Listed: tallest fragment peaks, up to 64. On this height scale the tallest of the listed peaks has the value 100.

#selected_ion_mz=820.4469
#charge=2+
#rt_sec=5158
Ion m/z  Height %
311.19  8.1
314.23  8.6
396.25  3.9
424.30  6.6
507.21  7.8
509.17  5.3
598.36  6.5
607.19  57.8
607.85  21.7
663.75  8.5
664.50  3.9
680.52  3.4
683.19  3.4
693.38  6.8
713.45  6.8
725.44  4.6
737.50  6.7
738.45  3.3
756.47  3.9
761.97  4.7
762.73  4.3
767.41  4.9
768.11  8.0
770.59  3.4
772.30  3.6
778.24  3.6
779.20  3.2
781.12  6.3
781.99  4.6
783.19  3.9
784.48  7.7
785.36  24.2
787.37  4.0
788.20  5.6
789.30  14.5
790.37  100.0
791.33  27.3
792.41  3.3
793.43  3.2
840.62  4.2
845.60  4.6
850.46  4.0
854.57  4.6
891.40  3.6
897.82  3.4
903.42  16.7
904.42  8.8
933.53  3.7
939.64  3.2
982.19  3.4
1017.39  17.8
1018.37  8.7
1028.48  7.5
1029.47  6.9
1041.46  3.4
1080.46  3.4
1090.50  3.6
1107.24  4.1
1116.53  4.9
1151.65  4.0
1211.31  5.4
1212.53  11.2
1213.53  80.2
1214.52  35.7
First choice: VDVIPVNLPGEHGQR[Label:13C(6)15N(4)], 99%
Modifications: a heavy SILAC label on R15 | Calculated monoisotopic mass: 1638.8717 Da | Precursor mass error: +4.6 ppm | Intensity explained: 60% | Bond coverage: 7 of 14 | Precursor neutral mass: 1638.879 Da | Order not shown by the fragments: V1-V3, P5-V6, G10-E11, H12-R15
Annotation: 790.37 = y7+, 1213.53 = y11+, 607.19 = y11++, 1214.52 = y11+ M+1, 791.33 = y7+ M+1, 1017.39 = y9+, 903.42 = y8+, 904.42 = y8+ M+1, 1018.37 = y9+ M+1, 314.23 = b3+, 663.75 = y12++, 507.21 = y4+, 693.38 = y6+, 737.50 = b7+, 850.46 = b8+, 772.30 = y7-H2O+, 738.45 = b7+ M+1

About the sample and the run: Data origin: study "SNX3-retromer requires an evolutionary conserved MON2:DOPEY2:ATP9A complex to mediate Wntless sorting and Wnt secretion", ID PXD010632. Organism of origin: Homo sapiens. The sample: strain: RPE-1; material: cell lysate; extract: GFP nanotrap immunoprecipitation; silac channels: GFP (light), GFP-SNX3 (medium), GFP-SNX12 (heavy). Proteins were cut into peptides with trypsin. Acquisition details: instrument LTQ Orbitrap Velos, fragmentation CID. Expect fragment mass errors of up to 0.5 m/z.